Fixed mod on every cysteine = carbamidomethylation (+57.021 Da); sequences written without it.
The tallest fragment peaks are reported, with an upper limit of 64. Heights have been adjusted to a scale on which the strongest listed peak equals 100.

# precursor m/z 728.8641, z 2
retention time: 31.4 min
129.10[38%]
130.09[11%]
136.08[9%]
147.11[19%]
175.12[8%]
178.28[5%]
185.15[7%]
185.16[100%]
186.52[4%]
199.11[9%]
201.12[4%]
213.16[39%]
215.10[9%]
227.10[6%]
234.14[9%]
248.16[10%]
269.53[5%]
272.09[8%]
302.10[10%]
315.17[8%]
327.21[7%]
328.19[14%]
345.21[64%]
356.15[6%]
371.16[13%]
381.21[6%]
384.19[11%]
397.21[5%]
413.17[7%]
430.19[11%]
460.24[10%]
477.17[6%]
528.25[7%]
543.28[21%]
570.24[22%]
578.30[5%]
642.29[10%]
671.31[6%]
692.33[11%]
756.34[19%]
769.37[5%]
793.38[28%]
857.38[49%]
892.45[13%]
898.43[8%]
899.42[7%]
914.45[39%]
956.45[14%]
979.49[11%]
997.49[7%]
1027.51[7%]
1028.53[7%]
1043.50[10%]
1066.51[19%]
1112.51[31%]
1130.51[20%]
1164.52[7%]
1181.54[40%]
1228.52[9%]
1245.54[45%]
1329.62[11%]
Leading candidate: KGEDLPEEVDPTK
Confidence in the match: confident, 99%
Modifications: none
Theoretical neutral mass: 1455.7093 Da
Precursor mass error: +3.0 ppm
Intensity explained: 36%
Measured neutral mass: 1455.714 Da
Order taken from the database: K1-E3, P6-E7
Peaks accounted for:
mz,ion
345.21,y3+
914.45,y8+
129.10,y1-H2O+
1112.51,b10+
570.24,int PEEVD
543.28,b5+
147.11,y1+
328.19,y3-NH3+
979.49,b9-H2O+
130.09,y1-NH3+
430.19,b4+
460.24,y4+
248.16,y2+
302.10,int GED
315.17,b3+
898.43,b8+
327.21,y3-H2O+
997.49,b9+
356.15,int PEE
769.37,b7+

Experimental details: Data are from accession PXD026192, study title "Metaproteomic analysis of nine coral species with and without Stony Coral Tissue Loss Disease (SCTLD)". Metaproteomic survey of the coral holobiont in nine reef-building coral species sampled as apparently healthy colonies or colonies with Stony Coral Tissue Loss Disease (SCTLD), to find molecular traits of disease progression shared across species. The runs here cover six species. Experimental condition: organism: Pseudodiploria clivosa; material: coral nubbin (tissue with skeleton). Cleaved with trypsin. These spectra were measured on Orbitrap Fusion Lumos.